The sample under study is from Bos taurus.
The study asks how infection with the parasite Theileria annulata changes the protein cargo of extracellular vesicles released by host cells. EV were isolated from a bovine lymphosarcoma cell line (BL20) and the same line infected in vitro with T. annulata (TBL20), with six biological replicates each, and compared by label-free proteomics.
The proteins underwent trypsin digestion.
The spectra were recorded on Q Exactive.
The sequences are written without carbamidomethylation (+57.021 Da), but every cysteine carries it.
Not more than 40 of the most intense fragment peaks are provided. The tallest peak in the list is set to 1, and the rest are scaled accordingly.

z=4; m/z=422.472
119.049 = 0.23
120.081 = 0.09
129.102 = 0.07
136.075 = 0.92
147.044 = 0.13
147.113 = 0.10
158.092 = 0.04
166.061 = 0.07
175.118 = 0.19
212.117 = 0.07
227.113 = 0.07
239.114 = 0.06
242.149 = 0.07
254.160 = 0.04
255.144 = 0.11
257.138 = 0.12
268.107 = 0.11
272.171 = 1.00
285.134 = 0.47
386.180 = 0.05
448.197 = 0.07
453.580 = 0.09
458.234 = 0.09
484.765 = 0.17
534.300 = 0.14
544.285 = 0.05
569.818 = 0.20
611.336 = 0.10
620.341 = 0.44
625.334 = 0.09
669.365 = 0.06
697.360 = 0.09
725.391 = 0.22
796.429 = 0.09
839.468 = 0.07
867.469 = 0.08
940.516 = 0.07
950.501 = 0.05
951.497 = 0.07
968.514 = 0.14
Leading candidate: YFHTAVSRPGLGEPR
Estimated probability: 99%
Alternatives: none found
Calculated monoisotopic mass: 1685.8638 Da
Bond coverage: 8 of 14
Peak assignments: 175.118 is y1+; 272.171 is y2+; 458.234 is y4+; 725.391 is y7+; 484.765 is y9++; 534.300 is y10++; 569.818 is y11++; 620.341 is y12++; 448.197 is b3+; 158.092 is y1-NH3+; 254.160 is y2-H2O+; 255.144 is y2-NH3+; 951.497 is y9-NH3+; 611.336 is y12-H2O++; 239.114 is int. HT; 257.138 is int. FH-CO; 285.134 is int. FH; 386.180 is int. FHT; 120.081 is immonium F; 136.075 is immonium Y